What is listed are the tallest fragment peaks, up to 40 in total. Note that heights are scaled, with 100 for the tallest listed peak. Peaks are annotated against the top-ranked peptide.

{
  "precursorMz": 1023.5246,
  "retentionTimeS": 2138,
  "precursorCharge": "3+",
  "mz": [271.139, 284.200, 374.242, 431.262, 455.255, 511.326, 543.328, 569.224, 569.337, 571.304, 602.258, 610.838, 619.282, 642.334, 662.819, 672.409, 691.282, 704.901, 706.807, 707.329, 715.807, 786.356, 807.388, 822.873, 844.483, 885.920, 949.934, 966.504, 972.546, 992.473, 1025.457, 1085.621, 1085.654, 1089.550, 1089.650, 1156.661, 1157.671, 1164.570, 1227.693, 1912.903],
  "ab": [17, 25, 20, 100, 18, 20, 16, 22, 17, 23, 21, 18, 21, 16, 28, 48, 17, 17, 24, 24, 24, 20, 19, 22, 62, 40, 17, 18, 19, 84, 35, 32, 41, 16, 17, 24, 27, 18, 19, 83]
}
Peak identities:
* 374.242 = y3 +VQK
* 431.262 = y4 +G
* 672.409 = y7 +AAV
* 844.483 = y9 +TA
* 972.546 = y10 +Q
* 1085.621 = y11 +L
* 543.328 = y11 2+
* 1156.661 = y12 +A
* 1227.693 = y13 +A
* 1164.570 = y23 2+
* 284.200 = b3 +ALV
* 571.304 = b6 +ETG
* 642.334 = b7 +A
* 786.356 = b15 2+
* 885.920 = b17 2+ +AQ
* 1912.903 = b19 +AA
* 992.473 = b20 2+ +A
* 704.901 = y15-H2O 2+
* 662.819 = b13-NH3 2+
* 271.139 = int(AQA)
* 1157.671 = y12 M+1
ID: ALVETGAVSRQDNDDAQAAALQTAAAVGVQK
Confidence: 0.90
Also possible: n/a
Modifications: none
Formula: C127H214N40O48
Share of listed intensity explained: 64%
Backbone bonds with an ion: 14 of 30
Residues whose order the peaks leave open: A1-V3, E4-G6, S9-D15, A16-Q17, T23-A24, A25-V27, V29-K31

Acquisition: The biological source of the sample is Caulobacter vibrioides NA1000. The sample: strain: NA1000; material: whole cells. Protease used: trypsin. What were the spectra measured on? timsTOF Pro.